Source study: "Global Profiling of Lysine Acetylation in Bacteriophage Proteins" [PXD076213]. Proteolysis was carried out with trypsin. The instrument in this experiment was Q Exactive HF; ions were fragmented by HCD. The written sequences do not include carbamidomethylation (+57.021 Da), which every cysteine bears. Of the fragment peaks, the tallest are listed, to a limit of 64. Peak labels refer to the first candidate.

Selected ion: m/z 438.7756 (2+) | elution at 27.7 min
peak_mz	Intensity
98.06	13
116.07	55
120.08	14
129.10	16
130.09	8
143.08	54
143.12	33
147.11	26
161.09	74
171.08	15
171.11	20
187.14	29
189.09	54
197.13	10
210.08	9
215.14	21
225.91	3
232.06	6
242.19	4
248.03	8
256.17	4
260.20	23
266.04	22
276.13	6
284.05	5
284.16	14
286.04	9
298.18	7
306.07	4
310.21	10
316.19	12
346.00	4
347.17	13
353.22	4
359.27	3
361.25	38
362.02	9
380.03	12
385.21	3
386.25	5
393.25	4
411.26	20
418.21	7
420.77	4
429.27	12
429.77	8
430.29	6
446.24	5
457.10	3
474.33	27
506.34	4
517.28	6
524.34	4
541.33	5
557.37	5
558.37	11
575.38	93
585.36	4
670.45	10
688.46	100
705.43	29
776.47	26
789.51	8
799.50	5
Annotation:
147.11 → y(1) +K
260.20 → y(2) +L
361.25 → y(3) +T
474.33 → y(4) +I
575.38 → y(5) +T
688.46 → y(6) +L
789.51 → y(7) +T
189.09 → b(2) +ST
129.10 → y(1)-H2O
130.09 → y(1)-NH3
242.19 → y(2)-H2O
557.37 → y(5)-H2O
670.45 → y(6)-H2O
386.25 → y(7)-H2O²⁺
171.08 → b(2)-H2O
284.16 → b(3)-H2O
385.21 → b(4)-H2O
161.09 → a(2)
429.77 → parent-H2O²⁺
187.14 → internal-TL-CO
197.13 → internal-TL-H2O
215.14 → internal-TL
298.18 → internal-TLT-H2O
316.19 → internal-TLT
429.27 → internal-TLTI
Proposed sequence: STLTITLK
Confidence: very strong, 99%
Monoisotopic mass: 875.5328 Da
Precursor mass error: +4.4 ppm
Cleavages seen: 7 of 7
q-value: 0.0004
Neutral mass: 875.537 Da